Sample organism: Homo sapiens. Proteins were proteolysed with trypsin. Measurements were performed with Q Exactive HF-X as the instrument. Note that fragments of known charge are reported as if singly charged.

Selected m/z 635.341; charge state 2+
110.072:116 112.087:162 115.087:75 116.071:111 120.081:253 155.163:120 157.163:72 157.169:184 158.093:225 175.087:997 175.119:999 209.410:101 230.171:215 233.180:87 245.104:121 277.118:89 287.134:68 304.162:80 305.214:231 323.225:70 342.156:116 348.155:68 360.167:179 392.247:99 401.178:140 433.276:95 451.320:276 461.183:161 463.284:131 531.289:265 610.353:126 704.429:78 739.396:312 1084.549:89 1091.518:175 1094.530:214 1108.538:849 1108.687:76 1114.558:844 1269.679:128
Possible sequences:
#1 (tmtpro)-SAFELNER (99%)
Formula: C49[13C]7H89N13[15N]2O18
Calculated monoisotopic mass: 1268.6686 Da
Intensity explained: 37%
Bonds covered: 6 of 7
Species: Homo sapiens
Specificity: one end was not made by the enzyme
Order not fixed by the main ion series: L5-N6
Peak annotations: y1 at 175.119 | y2 at 304.162 | y4 at 531.289 | b1 at 392.247 | b2 at 463.284 | b3 at 610.353 | b4 at 739.396 | y1-NH3 at 158.093 | y2-NH3 at 287.134 | y3-NH3 at 401.178 | p at 1269.679 | internal-AFE at 348.155 | imm R-NH3 at 112.087 | imm F at 120.081 | cleaved tag at 305.214